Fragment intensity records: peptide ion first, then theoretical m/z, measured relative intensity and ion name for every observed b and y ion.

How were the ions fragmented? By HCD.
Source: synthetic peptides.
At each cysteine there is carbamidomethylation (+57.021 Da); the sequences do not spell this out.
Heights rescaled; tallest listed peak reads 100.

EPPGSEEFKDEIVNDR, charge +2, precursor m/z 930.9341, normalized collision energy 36
175.119|100 = y1
227.103|14 = b2
290.146|16 = y2
404.189|39 = y3
494.757|5 = y8(2+)
503.257|51 = y4
568.291|5 = y9(2+)
616.341|44 = y5
745.384|99 = y6
817.886|48 = y14(2+)
860.411|87 = y7
866.413|41 = y15(2+)
988.506|61 = y8
1135.574|65 = y9
1264.617|29 = y10
1393.659|8 = y11
1537.713|14 = y13
1634.766|25 = y14

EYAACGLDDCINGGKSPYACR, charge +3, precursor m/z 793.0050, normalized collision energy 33
175.119|22 = y1
293.113|50 = b2
333.655|3 = y5(2+)
335.150|14 = y2
364.150|26 = b3
406.187|24 = y3
435.187|5 = b4
498.240|4 = y9(2+)
555.261|12 = y10(2+)
569.250|9 = y4
611.803|5 = y11(2+)
666.303|100 = y5
691.819|26 = y12(2+)
749.332|24 = y13(2+)
753.335|97 = y6
806.846|29 = y14(2+)
863.388|16 = y15(2+)
881.430|16 = y7
891.898|49 = y16(2+)
938.451|26 = y8
971.914|21 = y17(2+)
995.473|66 = y9
1007.432|12 = y18(2+)
1042.951|5 = y19(2+)
1109.516|99 = y10
1222.600|21 = y11
1382.630|14 = y12
1497.657|9 = y13
1612.684|11 = y14

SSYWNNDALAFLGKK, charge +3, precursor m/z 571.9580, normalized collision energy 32
147.113|13 = y1
175.071|34 = b2
275.208|8 = y2
296.694|5 = y5(2+)
332.229|31 = y3
338.135|10 = b3
388.755|6 = y7(2+)
424.274|2 = y8(2+)
445.313|35 = y4
481.787|4 = y9(2+)
524.214|7 = b4
538.809|11 = y10(2+)
592.382|55 = y5
595.830|61 = y11(2+)
663.419|100 = y6
688.870|86 = y12(2+)
770.401|43 = y13(2+)
776.503|56 = y7
813.917|7 = y14(2+)
847.540|35 = y8
867.327|7 = b7
938.364|4 = b8
962.567|26 = y9
1076.610|32 = y10
1190.653|39 = y11
1376.732|1 = y12

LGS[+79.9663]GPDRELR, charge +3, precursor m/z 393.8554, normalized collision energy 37
171.113|12 = b2
175.119|100 = y1
287.177|60 = y4(2+)
288.203|95 = y2
344.690|4 = y5(2+)
393.217|16 = y6(2+)
417.246|24 = y3
421.728|20 = y7(2+)

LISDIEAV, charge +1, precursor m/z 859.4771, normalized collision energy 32
118.086|5 = y1
189.123|3 = y2
227.175|47 = b2
314.207|8 = b3
318.166|4 = y3
429.234|100 = b4
431.250|1 = y4
542.318|10 = b5
671.361|7 = b6
742.398|4 = b7

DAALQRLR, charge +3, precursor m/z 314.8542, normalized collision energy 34
175.119|45 = y1
187.071|14 = b2
222.656|5 = y3(2+)
286.685|23 = y4(2+)
288.203|15 = y2
343.227|56 = y5(2+)
378.746|100 = y6(2+)
414.264|19 = y7(2+)
444.304|2 = y3
572.363|4 = y4

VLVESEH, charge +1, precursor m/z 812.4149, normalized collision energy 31
156.077|100 = y1
213.160|50 = b2
285.119|28 = y2
312.228|22 = b3
372.151|62 = y3
441.271|12 = b4
501.194|39 = y4
528.303|8 = b5
600.262|31 = y5
713.346|16 = y6

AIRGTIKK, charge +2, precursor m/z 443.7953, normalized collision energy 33
147.113|73 = y1
185.128|4 = b2
275.208|18 = y2
341.230|11 = b3
370.742|1 = b7(2+)
398.251|1 = b4
499.299|33 = b5
546.361|3 = y5
612.383|60 = b6
740.478|100 = b7

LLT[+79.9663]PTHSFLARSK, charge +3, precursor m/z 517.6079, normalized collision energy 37
147.113|34 = y1
227.175|28 = b2
234.145|7 = y2
361.221|5 = y6(2+)
372.178|4 = b6(2+)
404.737|4 = y7(2+)
408.189|6 = b3
461.283|35 = y4
473.267|68 = y8(2+)
523.791|21 = y9(2+)
572.317|71 = y10(2+)
574.367|45 = y5
721.436|52 = y6
808.468|100 = y7
945.526|56 = y8
1046.574|20 = y9
1143.627|6 = y10

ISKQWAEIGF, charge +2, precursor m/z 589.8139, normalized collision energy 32
166.086|100 = y1
201.123|14 = b2
223.108|89 = y2
329.218|7 = b3
336.192|19 = y3
357.700|5 = b6(2+)
422.222|14 = b7(2+)
457.277|20 = b4
714.393|17 = b6
843.436|68 = b7
956.520|15 = b8
978.504|10 = y8
1013.541|9 = b9

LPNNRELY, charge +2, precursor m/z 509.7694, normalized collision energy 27
182.081|9 = y1
211.144|5 = b2
295.165|2 = y2
362.690|13 = b6(2+)
419.233|8 = b7(2+)
453.227|100 = y7(2+)
580.309|1 = y4
694.352|5 = y5
724.374|10 = b6
808.395|24 = y6
837.458|5 = b7
905.448|26 = y7

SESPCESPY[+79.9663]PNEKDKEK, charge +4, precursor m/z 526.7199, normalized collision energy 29
147.113|5 = y1
217.082|18 = b2
276.155|1 = y2
304.114|5 = b3
404.250|4 = y3
443.203|74 = y10(3+)
472.213|22 = y11(3+)
494.259|7 = y8(2+)
519.277|3 = y4
561.197|11 = b5
568.571|3 = y13(3+)
600.922|13 = y14(3+)
615.774|6 = y9(2+)
629.933|13 = y15(3+)
647.372|2 = y5
664.300|100 = y10(2+)
690.240|12 = b6
707.816|26 = y11(2+)
772.337|2 = y12(2+)
777.272|1 = b7
852.353|3 = y13(2+)
987.511|14 = y8

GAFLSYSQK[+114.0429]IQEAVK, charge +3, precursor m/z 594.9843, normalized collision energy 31
129.066|19 = b2
147.113|32 = y1
246.181|15 = y2
276.134|69 = b3
317.218|19 = y3
389.218|6 = b4
446.261|24 = y4
465.274|13 = y7(2+)
476.250|4 = b5
529.304|10 = y8(2+)
572.820|64 = y9(2+)
574.320|48 = y5
654.351|37 = y10(2+)
669.346|7 = b11(2+)
687.404|53 = y6
697.867|100 = y11(2+)
754.409|50 = y12(2+)
827.944|18 = y13(2+)
854.404|1 = b8
929.541|32 = y7
1057.600|10 = y8
1096.542|2 = b9
1144.632|26 = y9
1307.695|4 = y10
1394.727|5 = y11

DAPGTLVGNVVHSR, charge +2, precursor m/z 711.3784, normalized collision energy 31
175.119|2 = y1
187.071|1 = b2
262.151|5 = y2
399.210|8 = y3
434.243|2 = y8(2+)
442.193|3 = b5
490.785|2 = y9(2+)
498.278|8 = y4
541.309|3 = y10(2+)
555.277|3 = b6
569.820|3 = y11(2+)
597.347|3 = y5
618.346|100 = y12(2+)
653.865|6 = y13(2+)
654.346|3 = b7
711.390|22 = y6
768.411|46 = y7
867.480|31 = y8
980.564|14 = y9
1081.611|4 = y10
1138.633|7 = y11
1235.686|3 = y12